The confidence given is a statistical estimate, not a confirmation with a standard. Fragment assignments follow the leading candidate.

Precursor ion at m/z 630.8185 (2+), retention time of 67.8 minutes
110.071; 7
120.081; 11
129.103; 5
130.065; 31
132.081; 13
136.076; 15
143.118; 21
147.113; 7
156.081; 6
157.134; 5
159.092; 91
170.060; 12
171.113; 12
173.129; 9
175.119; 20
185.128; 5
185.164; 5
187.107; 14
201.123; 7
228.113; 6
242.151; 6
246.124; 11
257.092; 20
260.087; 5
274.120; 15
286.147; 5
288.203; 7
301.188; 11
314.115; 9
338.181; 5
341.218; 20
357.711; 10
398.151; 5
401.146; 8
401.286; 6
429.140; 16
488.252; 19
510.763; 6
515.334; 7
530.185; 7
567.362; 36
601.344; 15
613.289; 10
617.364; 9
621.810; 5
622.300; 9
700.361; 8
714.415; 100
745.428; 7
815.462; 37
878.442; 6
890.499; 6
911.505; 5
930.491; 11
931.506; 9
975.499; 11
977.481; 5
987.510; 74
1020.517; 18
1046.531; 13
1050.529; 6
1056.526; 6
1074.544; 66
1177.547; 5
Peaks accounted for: {"y1": 175.119, "y2": 288.203, "y3": 401.286, "y5": 617.364, "y6": 714.415, "y6²⁺": 357.711, "y7": 815.462, "y8": 930.491, "y9": 987.510, "y10": 1074.544, "b2": 274.120, "y10-H2O": 1056.526, "a2": 246.124, "p-H2O²⁺": 621.810, "p-NH3²⁺": 622.300, "internal-SGD": 260.087, "imm W": 159.092}
Top hit: WSGDTPSELLR
Posterior probability: 99%
Other contenders: none
Bond coverage: 9 of 10 | Protein: DnaJ homolog subfamily C member 12 (Dnajc12, Q925T0) | Location: 181-191 | Protein's organism: Rattus norvegicus | Residues whose order the peaks leave open: S7-E8

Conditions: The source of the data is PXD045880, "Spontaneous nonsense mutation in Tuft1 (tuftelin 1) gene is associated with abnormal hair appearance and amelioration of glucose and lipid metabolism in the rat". The origin of the sample is Rattus norvegicus. Recorded for this sample: strain: BXH6 recombinant inbred; material: liver; genotype: wild type. The digesting enzyme was trypsin. Tandem mass spectra were obtained on Orbitrap Exploris 480 by means of HCD fragmentation.